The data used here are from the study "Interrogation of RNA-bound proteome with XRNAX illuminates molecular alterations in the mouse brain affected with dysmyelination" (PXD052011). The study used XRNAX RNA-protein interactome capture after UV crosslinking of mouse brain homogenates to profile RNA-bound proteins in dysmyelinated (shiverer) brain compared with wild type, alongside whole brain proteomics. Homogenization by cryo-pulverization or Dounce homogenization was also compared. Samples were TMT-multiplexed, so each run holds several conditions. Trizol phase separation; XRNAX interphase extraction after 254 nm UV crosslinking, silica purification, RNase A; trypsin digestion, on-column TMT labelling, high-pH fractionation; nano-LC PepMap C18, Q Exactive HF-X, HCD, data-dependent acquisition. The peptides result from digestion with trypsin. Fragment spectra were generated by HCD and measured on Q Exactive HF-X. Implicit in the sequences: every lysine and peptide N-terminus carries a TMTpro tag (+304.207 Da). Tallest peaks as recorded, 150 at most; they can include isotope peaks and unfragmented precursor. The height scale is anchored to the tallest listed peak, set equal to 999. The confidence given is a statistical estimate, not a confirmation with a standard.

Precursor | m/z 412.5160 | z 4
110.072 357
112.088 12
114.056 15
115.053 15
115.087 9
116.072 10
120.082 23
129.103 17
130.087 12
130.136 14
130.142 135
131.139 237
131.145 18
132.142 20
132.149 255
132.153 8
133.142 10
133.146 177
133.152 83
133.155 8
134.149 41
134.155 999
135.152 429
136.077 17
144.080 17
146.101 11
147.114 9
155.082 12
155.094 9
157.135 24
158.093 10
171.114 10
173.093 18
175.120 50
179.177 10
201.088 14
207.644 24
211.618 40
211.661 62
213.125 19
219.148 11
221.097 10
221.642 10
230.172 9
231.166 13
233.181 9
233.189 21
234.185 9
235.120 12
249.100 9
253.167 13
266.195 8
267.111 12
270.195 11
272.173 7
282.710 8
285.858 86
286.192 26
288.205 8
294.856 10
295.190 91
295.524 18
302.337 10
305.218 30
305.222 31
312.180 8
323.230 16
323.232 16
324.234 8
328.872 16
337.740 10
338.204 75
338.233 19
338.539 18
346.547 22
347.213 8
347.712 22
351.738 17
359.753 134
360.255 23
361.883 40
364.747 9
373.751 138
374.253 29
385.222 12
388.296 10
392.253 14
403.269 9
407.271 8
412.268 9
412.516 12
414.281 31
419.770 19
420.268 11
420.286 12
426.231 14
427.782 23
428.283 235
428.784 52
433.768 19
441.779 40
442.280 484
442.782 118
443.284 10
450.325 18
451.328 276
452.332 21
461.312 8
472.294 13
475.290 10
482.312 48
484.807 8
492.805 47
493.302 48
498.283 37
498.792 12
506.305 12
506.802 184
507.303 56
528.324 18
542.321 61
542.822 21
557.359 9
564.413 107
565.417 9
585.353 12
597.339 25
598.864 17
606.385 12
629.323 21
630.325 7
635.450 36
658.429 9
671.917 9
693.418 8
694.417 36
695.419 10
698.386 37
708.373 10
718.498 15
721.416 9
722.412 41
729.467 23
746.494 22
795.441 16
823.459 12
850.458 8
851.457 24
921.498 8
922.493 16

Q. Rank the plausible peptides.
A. RITAHEALK
Probability: 98%
Next best: nothing close

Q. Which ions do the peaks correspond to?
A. 451.328 y1; 564.413 y2; 282.710 y2++; 635.450 y3; 231.166 b1++; 338.233 b3++; 746.494 b4; 373.751 b4++; 442.280 b5++; 295.190 b5+++; 506.802 b6++; 338.204 b6+++; 542.321 b7++; 361.883 b7+++; 598.864 b8++; 528.324 y7-H2O++; 585.353 y8-NH3++; 658.429 b3-NH3; 729.467 b4-NH3; 364.747 b4-H2O++; 433.768 b5-NH3++; 718.498 a4; 412.516 parent++++; 155.082 int(TA-H2O); 173.093 int(TA); 201.088 int(EA); 249.100 int(HE-H2O); 267.111 int(HE); 110.072 H immonium; 112.088 R-NH3 immonium; 305.218 whole tag; 130.136 reporter; 130.142 reporter; 131.139 reporter; 131.145 reporter; 132.142 reporter; 132.149 reporter; 132.153 reporter; 133.142 reporter; 133.146 reporter; 133.152 reporter; 133.155 reporter; 134.149 reporter; 134.155 reporter; 135.152 reporter; 295.524 b5+++ 13C; 338.539 b6+++ 13C; 374.253 b4++ 13C; 442.782 b5++ 13C; 443.284 b5++ 13C2; 452.332 y1 13C; 507.303 b6++ 13C; 542.822 b7++ 13C; 565.417 y2 13C